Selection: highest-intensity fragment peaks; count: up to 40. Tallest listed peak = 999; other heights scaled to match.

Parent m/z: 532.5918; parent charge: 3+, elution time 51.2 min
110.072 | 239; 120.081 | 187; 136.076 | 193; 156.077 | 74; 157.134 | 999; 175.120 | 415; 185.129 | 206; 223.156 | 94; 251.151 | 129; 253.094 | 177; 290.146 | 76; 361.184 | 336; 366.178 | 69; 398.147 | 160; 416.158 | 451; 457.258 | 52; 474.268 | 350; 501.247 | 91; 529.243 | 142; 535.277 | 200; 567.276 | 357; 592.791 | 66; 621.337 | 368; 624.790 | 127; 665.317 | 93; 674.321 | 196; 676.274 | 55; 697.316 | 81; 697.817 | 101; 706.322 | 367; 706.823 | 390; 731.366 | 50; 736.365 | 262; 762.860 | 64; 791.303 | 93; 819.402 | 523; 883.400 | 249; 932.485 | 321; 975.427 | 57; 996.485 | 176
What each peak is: 110.072 -> imm. H, 120.081 -> imm. F, 136.076 -> imm. Y, 157.134 -> a2, 175.120 -> y1, 185.129 -> b2, 223.156 -> int HL-CO, 251.151 -> int HL, 253.094 -> int DH, 290.146 -> y2, 361.184 -> y3, 366.178 -> int DHL, 416.158 -> int YDH, 474.268 -> y4, 529.243 -> int LYDH, 535.277 -> y9-CH4SO++, 567.276 -> y9++, 592.791 -> y10-CH4SO++, 621.337 -> y5, 624.790 -> y10++, 674.321 -> y11-CH4SO++, 697.316 -> y11-H2O++, 697.817 -> y11-H2O++ isotope, 706.322 -> y11++, 706.823 -> y11++ isotope, 736.365 -> y6, 762.860 -> y12++, 819.402 -> y7-CH4SO, 883.400 -> y7, 932.485 -> y8-CH4SO, 975.427 -> b8, 996.485 -> y8
Best hit: ALYDHLM(+15.99)DFLADR (confident, 99%)
Elemental formula: C71H106N18O22S; Calculated mass: 1594.7450 Da; Share of listed intensity explained: 92%; Bonds covered: 12 of 12; Source protein: Complement component 1 Q subcomponent-binding protein, mitochondrial (C1QBP, Q07021)

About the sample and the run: Sampled organism(s): Homo sapiens. Fragmentation technique: HCD.